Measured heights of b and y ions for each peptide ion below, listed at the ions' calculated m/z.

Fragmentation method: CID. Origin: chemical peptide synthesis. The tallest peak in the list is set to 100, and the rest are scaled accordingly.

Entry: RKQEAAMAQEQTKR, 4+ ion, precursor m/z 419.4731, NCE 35
143.105 1% <b2^2>
175.119 14% <y1>
202.634 4% <y3^2>
205.119 1% <b5^3>
207.135 2% <b3^2>
266.664 5% <y4^2>
271.656 5% <b4^2>
285.203 13% <b2>
303.214 6% <y2>
307.174 26% <b5^2>
331.185 11% <y5^2>
342.693 16% <b6^2>
354.850 3% <y9^3>
378.529 8% <y10^3>
381.857 2% <b10^3>
395.214 14% <y6^2>
404.262 27% <y3>
408.213 15% <b7^2>
413.262 15% <b3>
430.733 48% <y7^2>
443.732 14% <b8^2>
458.226 11% <b12^3>
496.253 100% <y8^2>
500.924 5% <b13^3>
506.928 7% <y13^3>
507.761 19% <b9^2>
531.772 81% <y9^2>
532.320 67% <y4>
542.305 7% <b4>
567.290 40% <y10^2>
572.282 13% <b10^2>
613.342 8% <b5>
631.812 6% <y11^2>
661.363 14% <y5>
684.379 7% <b6>
686.836 2% <b12^2>
695.841 2% <y12^2>
789.421 3% <y6>
860.458 3% <y7>

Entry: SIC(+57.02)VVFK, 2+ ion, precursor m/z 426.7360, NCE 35
147.113 2% <y1>
201.123 15% <b2>
294.181 9% <y2>
326.678 5% <y5^2>
361.154 6% <b3>
383.220 5% <y6^2>
393.250 6% <y3>
460.222 4% <b4>
492.318 9% <y4>
559.291 6% <b5>
652.349 100% <y5>
706.359 4% <b6>

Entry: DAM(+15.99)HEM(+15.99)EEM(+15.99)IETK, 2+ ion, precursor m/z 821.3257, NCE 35
248.160 28% <y2>
334.107 6% <b3>
377.203 17% <y3>
471.166 17% <b4>
490.287 19% <y4>
503.168 3% <b8^2>
576.686 11% <b9^2>
600.208 44% <b5>
633.228 9% <b10^2>
637.323 28% <y5>
654.776 81% <y10^2>
697.749 6% <b11^2>
728.294 42% <y11^2>
747.244 20% <b6>
748.273 56% <b12^2>
763.812 100% <y12^2>
766.365 36% <y6>
876.286 25% <b7>
895.408 23% <y7>
1005.329 30% <b8>
1042.443 50% <y8>
1152.364 22% <b9>
1171.486 45% <y9>
1265.448 38% <b10>
1308.545 22% <y10>
1394.491 55% <b11>
1495.539 11% <b12>

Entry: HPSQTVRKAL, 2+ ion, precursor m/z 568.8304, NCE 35
235.119 94% <b2>
451.775 11% <y8^2>
467.764 11% <b8^2>
500.301 100% <y9^2>
503.283 22% <b9^2>
551.257 67% <b5>
586.404 11% <y5>
902.542 89% <y8>
999.595 11% <y9>

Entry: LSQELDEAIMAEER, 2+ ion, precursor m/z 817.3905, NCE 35
304.162 11% <y2>
329.182 1% <b3>
433.204 24% <y3>
458.225 9% <b4>
504.241 48% <y4>
571.309 14% <b5>
635.282 100% <y5>
653.303 1% <y11^2>
686.336 13% <b6>
717.332 18% <y12^2>
748.366 43% <y6>
760.849 6% <y13^2>
886.415 24% <b8>
948.445 26% <y8>
999.499 52% <b9>
1063.472 55% <y9>
1130.540 31% <b10>
1176.557 29% <y10>
1201.577 21% <b11>
1305.599 17% <y11>
1330.620 9% <b12>
1433.658 1% <y12>
1459.662 4% <b13>

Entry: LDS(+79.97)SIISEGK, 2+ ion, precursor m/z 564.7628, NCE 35
204.134 17% <y2>
229.118 33% <b2>
323.692 1% <y6^2>
333.177 9% <y3>
367.208 15% <y7^2>
420.209 100% <y4>
450.707 11% <y8^2>
483.149 5% <b4>
508.221 95% <y9^2>
533.293 98% <y5>
596.233 3% <b5>
646.377 17% <y6>
709.317 7% <b6>
733.409 2% <y7>
796.349 3% <b7>
900.407 54% <y8>
925.391 3% <b8>
982.413 6% <b9>
1015.434 11% <y9>

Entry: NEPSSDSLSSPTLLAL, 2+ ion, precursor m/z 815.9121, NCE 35
341.146 2% <b3>
429.307 3% <y4>
515.210 6% <b5>
627.408 100% <y6>
630.237 7% <b6>
714.440 99% <y7>
717.269 23% <b7>
830.353 3% <b8>
914.556 10% <y9>
917.385 57% <b9>
1001.588 4% <y10>
1004.417 43% <b10>
1315.601 10% <b13>
1428.685 15% <b14>

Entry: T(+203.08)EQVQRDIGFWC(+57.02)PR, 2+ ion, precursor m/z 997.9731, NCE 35
432.202 5% <y3>
587.291 1% <b8^2>
618.282 7% <y4>
667.825 4% <y10^2>
717.359 2% <y11^2>
765.350 5% <y5>
781.388 74% <y12^2>
782.376 15% <b11^2>
822.372 17% <y6>
845.910 2% <y13^2>
935.456 100% <y7>
945.464 10% <b6>
1050.483 14% <y8>
1060.491 84% <b7>
1173.575 4% <b8>
1206.584 1% <y9>
1230.596 2% <b9>
1377.664 3% <b10>
1563.744 3% <b11>
1723.774 4% <b12>
1820.827 1% <b13>

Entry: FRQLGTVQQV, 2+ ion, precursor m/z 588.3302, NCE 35
246.145 7% <y2>
301.674 1% <b5^2>
304.177 3% <b2>
352.198 1% <b6^2>
374.203 6% <y3>
432.235 5% <b3>
465.761 7% <b8^2>
473.272 13% <y4>
514.796 4% <y9^2>
529.791 100% <b9^2>
545.319 15% <b4>
574.320 4% <y5>
602.341 5% <b5>
631.341 8% <y6>
703.389 10% <b6>
744.425 3% <y7>
802.457 27% <b7>
872.484 5% <y8>
930.516 26% <b8>

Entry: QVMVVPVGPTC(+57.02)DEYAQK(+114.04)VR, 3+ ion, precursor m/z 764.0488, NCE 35
274.187 1% <y2>
439.746 4% <y6^2>
458.243 1% <b4>
516.325 2% <y3>
557.312 2% <b5>
644.384 3% <y4>
715.421 3% <y5>
740.846 3% <y11^2>
769.357 2% <y12^2>
867.417 100% <y14^2>
878.484 2% <y6>
916.952 13% <y15^2>
966.486 3% <y16^2>
1032.006 8% <y17^2>
1122.554 1% <y8>

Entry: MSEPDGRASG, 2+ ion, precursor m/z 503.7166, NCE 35
163.071 2% <y2>
219.080 7% <b2>
330.159 48% <y7^2>
348.122 29% <b3>
390.210 3% <y4>
394.680 10% <y8^2>
422.685 2% <b8^2>
438.196 3% <y9^2>
445.175 1% <b4>
447.231 7% <y5>
466.201 13% <b9^2>
560.202 3% <b5>
562.258 3% <y6>
659.311 100% <y7>
773.325 1% <b7>
788.353 11% <y8>
844.362 2% <b8>
875.385 9% <y9>